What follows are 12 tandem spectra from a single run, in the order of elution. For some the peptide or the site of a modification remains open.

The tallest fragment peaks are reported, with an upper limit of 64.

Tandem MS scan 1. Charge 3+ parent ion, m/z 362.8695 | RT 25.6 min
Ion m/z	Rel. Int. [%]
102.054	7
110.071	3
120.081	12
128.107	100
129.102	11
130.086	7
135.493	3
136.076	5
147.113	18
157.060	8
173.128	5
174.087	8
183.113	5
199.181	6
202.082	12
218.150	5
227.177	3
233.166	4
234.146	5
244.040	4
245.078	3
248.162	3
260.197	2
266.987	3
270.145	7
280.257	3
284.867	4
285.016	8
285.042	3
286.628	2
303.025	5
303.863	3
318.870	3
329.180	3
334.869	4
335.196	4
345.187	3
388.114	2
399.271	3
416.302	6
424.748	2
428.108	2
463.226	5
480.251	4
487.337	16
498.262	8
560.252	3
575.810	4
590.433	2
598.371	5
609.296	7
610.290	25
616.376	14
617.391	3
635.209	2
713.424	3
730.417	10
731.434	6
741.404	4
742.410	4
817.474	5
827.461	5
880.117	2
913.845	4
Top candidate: (+42.01)-LNSNEARLK
Probability correct: 0.99
Fragment ions:
- 147.113: y1 +K
- 260.197: y2 +L
- 416.302: y3 +R
- 487.337: y4 +A
- 616.376: y5 +E
- 730.417: y6 +N
- 270.145: b2 +(+42.01)-LN
- 129.102: y1-H2O
- 130.086: y1-NH3
- 399.271: y3-NH3
- 598.371: y5-H2O
- 128.107: a1
- 329.180: a3
- 174.087: int NS-CO
- 202.082: int NS
- 102.054: imm(E)

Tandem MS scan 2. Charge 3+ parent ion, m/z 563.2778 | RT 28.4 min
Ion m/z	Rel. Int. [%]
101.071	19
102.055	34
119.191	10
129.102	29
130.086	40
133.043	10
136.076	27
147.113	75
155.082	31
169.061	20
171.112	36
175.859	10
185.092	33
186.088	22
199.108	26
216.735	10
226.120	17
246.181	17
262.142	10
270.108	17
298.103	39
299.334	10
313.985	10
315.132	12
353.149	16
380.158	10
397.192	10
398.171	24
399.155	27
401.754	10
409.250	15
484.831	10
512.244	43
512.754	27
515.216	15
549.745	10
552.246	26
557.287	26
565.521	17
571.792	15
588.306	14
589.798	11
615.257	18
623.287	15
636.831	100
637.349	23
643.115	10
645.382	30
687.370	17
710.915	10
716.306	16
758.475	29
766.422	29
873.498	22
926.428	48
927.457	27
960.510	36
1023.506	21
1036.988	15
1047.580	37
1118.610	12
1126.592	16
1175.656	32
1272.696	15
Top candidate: QGETPGASSDLNRLDK
Probability correct: 0.90
Fragment ions:
- 147.113: y1 +K
- 262.142: y2 +D
- 960.510: y8
- 588.306: y11 2+ +GAS
- 636.831: y12 2+ +P
- 186.088: b2 +QG
- 315.132: b3 +E
- 129.102: y1-H2O
- 130.086: y1-NH3
- 169.061: b2-NH3
- 298.103: b3-NH3
- 398.171: b4-H2O
- 399.155: b4-NH3
- 552.246: b6-H2O
- 623.287: b7-H2O
- 101.071: a1
- 226.120: int PGA
- 102.055: imm(E)

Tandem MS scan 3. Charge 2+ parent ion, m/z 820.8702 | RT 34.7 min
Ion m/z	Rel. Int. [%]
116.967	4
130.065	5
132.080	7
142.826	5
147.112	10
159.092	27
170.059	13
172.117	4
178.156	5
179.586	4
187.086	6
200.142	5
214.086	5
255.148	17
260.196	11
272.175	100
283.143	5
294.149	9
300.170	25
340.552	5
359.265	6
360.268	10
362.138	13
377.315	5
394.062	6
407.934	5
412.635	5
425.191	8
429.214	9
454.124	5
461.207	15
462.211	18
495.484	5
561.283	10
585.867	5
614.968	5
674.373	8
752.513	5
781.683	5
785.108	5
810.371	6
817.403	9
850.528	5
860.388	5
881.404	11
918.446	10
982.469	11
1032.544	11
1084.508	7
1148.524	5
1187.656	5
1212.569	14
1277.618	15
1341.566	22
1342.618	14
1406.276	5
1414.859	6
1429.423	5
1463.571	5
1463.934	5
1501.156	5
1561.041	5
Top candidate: WIEETTAQQEMM(+15.99)K
Probability correct: 0.85
Fragment ions:
- 147.112: y1 +K
- 294.149: y2 +M(+15.99)
- 425.191: y3 +M
- 1341.566: y11
- 300.170: b2 +WI
- 429.214: b3 +E
- 1148.524: y10-CH4SO
- 272.175: a2
- 159.092: imm(W)

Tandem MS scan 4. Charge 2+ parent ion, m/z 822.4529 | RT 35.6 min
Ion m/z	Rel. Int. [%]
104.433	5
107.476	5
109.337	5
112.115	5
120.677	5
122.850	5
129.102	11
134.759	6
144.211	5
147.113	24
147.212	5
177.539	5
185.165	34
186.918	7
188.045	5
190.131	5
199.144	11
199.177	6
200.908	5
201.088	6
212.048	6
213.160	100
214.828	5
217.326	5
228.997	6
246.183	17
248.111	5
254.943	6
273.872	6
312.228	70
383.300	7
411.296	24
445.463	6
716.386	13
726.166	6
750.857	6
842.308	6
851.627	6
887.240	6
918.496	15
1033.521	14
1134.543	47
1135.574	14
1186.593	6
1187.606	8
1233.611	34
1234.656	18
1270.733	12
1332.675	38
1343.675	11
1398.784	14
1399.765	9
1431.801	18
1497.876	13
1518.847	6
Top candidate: VLVVVTDGRSQDEVK
Probability correct: 0.90
Fragment ions:
- 147.113: y1 +K
- 246.183: y2 +V
- 1134.543: y10
- 1233.611: y11 +V
- 1332.675: y12 +V
- 716.386: y13 2+ +V
- 213.160: b2 +VL
- 312.228: b3 +V
- 411.296: b4 +V
- 129.102: y1-H2O
- 185.165: a2
- 383.300: a4
- 199.144: int VV

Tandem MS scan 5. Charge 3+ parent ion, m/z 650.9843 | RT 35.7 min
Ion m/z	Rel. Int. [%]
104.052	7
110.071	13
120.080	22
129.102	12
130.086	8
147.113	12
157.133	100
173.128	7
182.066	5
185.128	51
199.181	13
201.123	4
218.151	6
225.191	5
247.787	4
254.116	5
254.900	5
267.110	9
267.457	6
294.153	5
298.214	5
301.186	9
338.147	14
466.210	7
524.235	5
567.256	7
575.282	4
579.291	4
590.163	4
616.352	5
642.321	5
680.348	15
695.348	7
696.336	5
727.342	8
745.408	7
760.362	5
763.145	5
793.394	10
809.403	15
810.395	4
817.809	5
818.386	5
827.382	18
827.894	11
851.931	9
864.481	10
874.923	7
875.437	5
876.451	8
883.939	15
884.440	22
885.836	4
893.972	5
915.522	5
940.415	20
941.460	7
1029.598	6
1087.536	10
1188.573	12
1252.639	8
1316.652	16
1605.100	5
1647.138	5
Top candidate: ALIAEHQTFMEEM(+15.99)TRK
Probability correct: 0.50
Not ruled out: ALIAEHQTFM(+15.99)EEMTRK (0.40)
Fragment ions, taking the likeliest candidate:
- 147.113: y1 +K
- 680.348: y5
- 940.415: y7 +ME
- 727.342: y11 2+
- 827.382: y13 2+ +AE
- 185.128: b2 +AL
- 298.214: b3 +I
- 129.102: y1-H2O
- 130.086: y1-NH3
- 874.923: y14-H2O 2+
- 745.408: b7-H2O
- 157.133: a2
- 267.110: int EH
- 338.147: int AEH
- 104.052: imm(M)
- 110.071: imm(H)
- 120.080: imm(F)

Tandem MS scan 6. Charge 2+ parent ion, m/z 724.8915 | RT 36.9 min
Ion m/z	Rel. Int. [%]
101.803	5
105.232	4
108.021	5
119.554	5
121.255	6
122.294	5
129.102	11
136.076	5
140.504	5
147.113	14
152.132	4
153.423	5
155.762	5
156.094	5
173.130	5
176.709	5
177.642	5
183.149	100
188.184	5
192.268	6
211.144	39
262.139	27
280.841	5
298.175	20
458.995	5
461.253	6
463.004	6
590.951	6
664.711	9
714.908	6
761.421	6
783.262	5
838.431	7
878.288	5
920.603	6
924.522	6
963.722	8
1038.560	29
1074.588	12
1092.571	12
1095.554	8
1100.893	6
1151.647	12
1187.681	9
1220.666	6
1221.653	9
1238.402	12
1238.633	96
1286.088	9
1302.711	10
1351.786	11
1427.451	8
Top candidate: PISINYRTEIDK
Probability correct: 0.90
Fragment ions:
- 147.113: y1 +K
- 262.139: y2 +D
- 761.421: y6
- 1238.633: y10
- 211.144: b2 +PI
- 298.175: b3 +S
- 129.102: y1-H2O
- 183.149: a2
- 136.076: imm(Y)

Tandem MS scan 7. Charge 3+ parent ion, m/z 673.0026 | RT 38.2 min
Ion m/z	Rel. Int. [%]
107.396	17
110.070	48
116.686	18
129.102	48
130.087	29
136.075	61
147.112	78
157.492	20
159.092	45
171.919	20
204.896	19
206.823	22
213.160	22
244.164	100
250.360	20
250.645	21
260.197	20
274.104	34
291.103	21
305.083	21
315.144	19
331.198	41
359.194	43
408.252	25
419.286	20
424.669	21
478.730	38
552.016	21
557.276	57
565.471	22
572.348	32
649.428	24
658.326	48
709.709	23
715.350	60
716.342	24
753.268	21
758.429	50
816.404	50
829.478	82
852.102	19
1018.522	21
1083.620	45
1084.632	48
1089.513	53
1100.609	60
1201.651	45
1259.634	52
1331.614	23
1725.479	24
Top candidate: RSSPETGTTGDVAWQISPK
Probability correct: 0.90
Fragment ions:
- 147.112: y1 +K
- 244.164: y2 +P
- 331.198: y3 +S
- 572.348: y5 +QI
- 758.429: y6 +W
- 829.478: y7 +A
- 1100.609: y10 +GDV
- 1201.651: y11 +T
- 557.276: b5
- 658.326: b6 +T
- 715.350: b7 +G
- 816.404: b8 +T
- 1089.513: b11 +TGD
- 130.087: y1-NH3
- 478.730: b10-H2O 2+
- 159.092: imm(W)

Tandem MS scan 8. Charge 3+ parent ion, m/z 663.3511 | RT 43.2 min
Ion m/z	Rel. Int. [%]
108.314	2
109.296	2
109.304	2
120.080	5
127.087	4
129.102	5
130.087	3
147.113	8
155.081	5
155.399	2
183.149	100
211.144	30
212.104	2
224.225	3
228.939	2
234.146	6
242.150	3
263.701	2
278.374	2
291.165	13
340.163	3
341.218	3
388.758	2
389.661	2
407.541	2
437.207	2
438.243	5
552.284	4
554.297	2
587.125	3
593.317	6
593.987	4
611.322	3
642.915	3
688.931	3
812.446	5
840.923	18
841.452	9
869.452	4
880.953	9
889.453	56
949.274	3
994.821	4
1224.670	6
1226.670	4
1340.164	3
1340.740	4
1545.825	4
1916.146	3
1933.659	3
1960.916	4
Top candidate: PIPGGQTIGPRNTFNFGSK
Probability correct: 0.90
Fragment ions:
- 147.113: y1 +K
- 234.146: y2 +S
- 291.165: y3 +G
- 438.243: y4 +F
- 552.284: y5 +N
- 840.923: y16 2+
- 889.453: y17 2+ +P
- 211.144: b2 +PI
- 129.102: y1-H2O
- 130.087: y1-NH3
- 880.953: y17-NH3 2+
- 869.452: b17-NH3 2+
- 183.149: a2
- 127.087: int PG-CO
- 155.081: int PG
- 212.104: int PGG
- 340.163: int PGGQ
- 554.297: int PGGQTI
- 120.080: imm(F)

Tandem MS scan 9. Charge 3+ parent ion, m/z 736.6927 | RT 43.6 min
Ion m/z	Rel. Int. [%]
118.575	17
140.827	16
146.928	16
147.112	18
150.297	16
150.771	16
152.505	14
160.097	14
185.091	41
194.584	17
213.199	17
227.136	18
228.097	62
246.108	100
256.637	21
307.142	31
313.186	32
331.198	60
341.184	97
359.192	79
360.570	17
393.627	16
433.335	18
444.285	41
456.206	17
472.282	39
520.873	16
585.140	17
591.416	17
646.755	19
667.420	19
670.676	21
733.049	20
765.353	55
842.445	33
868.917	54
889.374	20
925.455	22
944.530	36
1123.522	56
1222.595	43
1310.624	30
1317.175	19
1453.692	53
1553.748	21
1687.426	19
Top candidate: TGSILPSVGSSVGSVN(+0.98)GYHTC(+57.02)K
Probability correct: 0.60
Fragment ions:
- 147.112: y1 +K
- 307.142: y2 +C(+57.02)
- 925.455: y18 2+
- 246.108: b3 +TGS
- 359.192: b4 +I
- 472.282: b5 +L
- 228.097: b3-H2O
- 341.184: b4-H2O
- 331.198: a4

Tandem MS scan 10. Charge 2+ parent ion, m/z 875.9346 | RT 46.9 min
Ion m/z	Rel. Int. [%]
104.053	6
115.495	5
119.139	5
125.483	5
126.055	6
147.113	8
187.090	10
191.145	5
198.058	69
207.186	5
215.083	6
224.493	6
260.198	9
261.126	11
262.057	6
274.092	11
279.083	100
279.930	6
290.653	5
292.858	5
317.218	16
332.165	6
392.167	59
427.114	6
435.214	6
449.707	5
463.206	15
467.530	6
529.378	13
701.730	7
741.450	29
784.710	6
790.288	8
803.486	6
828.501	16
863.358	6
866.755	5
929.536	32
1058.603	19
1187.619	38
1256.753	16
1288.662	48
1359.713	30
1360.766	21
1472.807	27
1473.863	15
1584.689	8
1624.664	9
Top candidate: MM(+15.99)LATEETSPDLVGIK
Probability correct: 0.70
Not ruled out: M(+15.99)MLATEETSPDLVGIK (0.30)
Fragment ions, taking the likeliest candidate:
- 147.113: y1 +K
- 260.198: y2 +I
- 317.218: y3 +G
- 529.378: y5 +LV
- 741.450: y7 +PD
- 929.536: y9 +TS
- 1187.619: y11 +EE
- 1288.662: y12 +T
- 1359.713: y13 +A
- 1472.807: y14 +L
- 279.083: b2 +MM(+15.99)
- 392.167: b3 +L
- 463.206: b4 +A
- 215.083: b2-CH4SO
- 261.126: int M(+15.99)L
- 332.165: int M(+15.99)LA
- 104.053: imm(M)

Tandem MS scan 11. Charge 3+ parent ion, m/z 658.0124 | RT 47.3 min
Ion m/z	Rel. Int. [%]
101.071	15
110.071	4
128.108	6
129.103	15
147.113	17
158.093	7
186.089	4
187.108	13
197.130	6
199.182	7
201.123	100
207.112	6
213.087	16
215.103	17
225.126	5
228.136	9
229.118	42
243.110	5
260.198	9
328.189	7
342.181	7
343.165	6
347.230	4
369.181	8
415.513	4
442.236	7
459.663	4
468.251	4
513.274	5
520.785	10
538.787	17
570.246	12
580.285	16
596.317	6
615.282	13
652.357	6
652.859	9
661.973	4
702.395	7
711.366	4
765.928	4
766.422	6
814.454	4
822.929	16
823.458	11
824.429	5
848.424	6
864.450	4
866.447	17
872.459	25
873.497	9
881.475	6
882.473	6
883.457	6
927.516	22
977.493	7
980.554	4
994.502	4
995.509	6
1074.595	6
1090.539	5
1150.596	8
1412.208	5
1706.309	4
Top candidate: DIVNQVGDNRC(+57.02)LLQSLK
Probability correct: 0.90
Fragment ions:
- 147.113: y1 +K
- 260.198: y2 +L
- 347.230: y3 +S
- 822.929: y14 2+
- 872.459: y15 2+ +V
- 229.118: b2 +DI
- 328.189: b3 +V
- 442.236: b4 +N
- 129.103: y1-H2O
- 848.424: b15-NH3 2+
- 201.123: a2
- 342.181: int VNQ
- 101.071: imm(Q)

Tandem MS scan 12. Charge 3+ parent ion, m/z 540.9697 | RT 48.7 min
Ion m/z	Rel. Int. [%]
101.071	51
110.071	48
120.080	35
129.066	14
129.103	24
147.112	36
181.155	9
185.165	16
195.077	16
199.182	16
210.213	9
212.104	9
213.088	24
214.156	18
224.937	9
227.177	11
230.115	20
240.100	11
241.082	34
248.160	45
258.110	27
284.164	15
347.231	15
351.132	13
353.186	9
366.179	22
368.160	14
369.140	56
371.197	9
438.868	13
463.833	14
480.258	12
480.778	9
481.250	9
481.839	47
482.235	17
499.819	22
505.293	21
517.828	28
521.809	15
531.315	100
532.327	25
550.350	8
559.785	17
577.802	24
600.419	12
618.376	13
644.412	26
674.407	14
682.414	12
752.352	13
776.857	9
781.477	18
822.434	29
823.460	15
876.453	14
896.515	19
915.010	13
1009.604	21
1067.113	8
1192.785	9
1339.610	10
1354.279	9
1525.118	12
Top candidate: QEQLILDHLPSVTK
Probability correct: 0.99
Fragment ions:
- 147.112: y1 +K
- 248.160: y2 +T
- 347.231: y3 +V
- 531.315: y5 +PS
- 644.412: y6 +L
- 781.477: y7 +H
- 505.293: y9 2+ +LD
- 618.376: y11 2+ +LI
- 682.414: y12 2+ +Q
- 258.110: b2 +QE
- 129.103: y1-H2O
- 240.100: b2-H2O
- 241.082: b2-NH3
- 368.160: b3-H2O
- 369.140: b3-NH3
- 481.250: b4-H2O
- 482.235: b4-NH3
- 822.434: b7-H2O
- 480.258: b8-H2O 2+
- 101.071: a1
- 230.115: a2
- 199.182: int LI-CO
- 227.177: int LI
- 284.164: int PSV
- 353.186: int EQL-H2O
- 366.179: int LDH
- 371.197: int EQL
- 110.071: imm(H)

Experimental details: Source species: Homo sapiens. Proteins were proteolysed with trypsin. Fragmentation type: HCD.